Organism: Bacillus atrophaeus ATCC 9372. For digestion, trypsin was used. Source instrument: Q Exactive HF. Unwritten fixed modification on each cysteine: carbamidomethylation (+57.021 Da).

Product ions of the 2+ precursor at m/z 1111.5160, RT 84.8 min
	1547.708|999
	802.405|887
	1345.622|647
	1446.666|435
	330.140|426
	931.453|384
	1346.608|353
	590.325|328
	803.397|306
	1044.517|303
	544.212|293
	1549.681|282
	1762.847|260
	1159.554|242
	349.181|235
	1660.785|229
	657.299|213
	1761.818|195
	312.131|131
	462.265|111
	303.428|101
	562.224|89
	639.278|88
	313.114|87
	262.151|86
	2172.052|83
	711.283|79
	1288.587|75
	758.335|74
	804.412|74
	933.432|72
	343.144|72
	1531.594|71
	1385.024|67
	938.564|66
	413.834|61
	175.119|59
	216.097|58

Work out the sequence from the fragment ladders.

The precursor m/z of 1111.5160 at charge 2+ translates to a neutral mass of 2221.017 Da.

y ions, from the C-terminus, starting at water plus a proton (19.018):
y1 175.119: +156.101 = R
y2 262.151: +87.032 = S
y3 349.181: +87.030 = S
y4 462.265: +113.084 = L/I
y5 590.325: +128.060 = Q
y7 802.405: +212.080 = possibly D + P (order not shown)
y8 931.453: +129.048 = E
y10 1159.554: +228.101 = possibly D + L/I, or E + V, or M + P, or N + N (order not shown)
y11 1288.587: +129.033 = E
y12 1345.622: +57.035 = G
y13 1446.666: +101.044 = T
y14 1547.708: +101.042 = T
y15 1660.785: +113.077 = L/I
y16 1761.818: +101.033 = T
Gap between the last y ion and the whole peptide (MH+): 460.21 = residues not identified by this step

Starting from a proton (1.007), the b series reads from the N-terminus:
b(n) 330.140: +329.133 = residues not identified by this step
b(n) 562.224: +232.084 = possibly M + T (order not shown)

Across the two ladders, b 330.140 to the complement of y 1761.818: 131.07 = M

So far the sequence reads <gap 329.133>MTLTTGE<gap 228.101>E<gap 212.080>QLSSR, with masses in place of the unread parts. Leu and Ile weigh the same, so both are written L.

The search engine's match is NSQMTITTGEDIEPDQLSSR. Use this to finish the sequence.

- NSQ: calculated 329.134, observed 329.133
- DI: calculated 228.111, observed 228.101
- PD: calculated 212.080, observed 212.080
Its calculated mass is 2221.017 Da, and the precursor gives 2221.017.

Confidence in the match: 99%
Interpreted peaks:
175.119: y1
262.151: y2
349.181: y3
462.265: y4
590.325: y5
802.405: y7
931.453: y8
1044.517: y9
1159.554: y10
1288.587: y11
1345.622: y12
1446.666: y13
1547.708: y14
1660.785: y15
1761.818: y16
330.140: b3
562.224: b5
312.131: b3-H2O
313.114: b3-NH3
544.212: b5-H2O
657.299: b6-H2O
216.097: int. SQ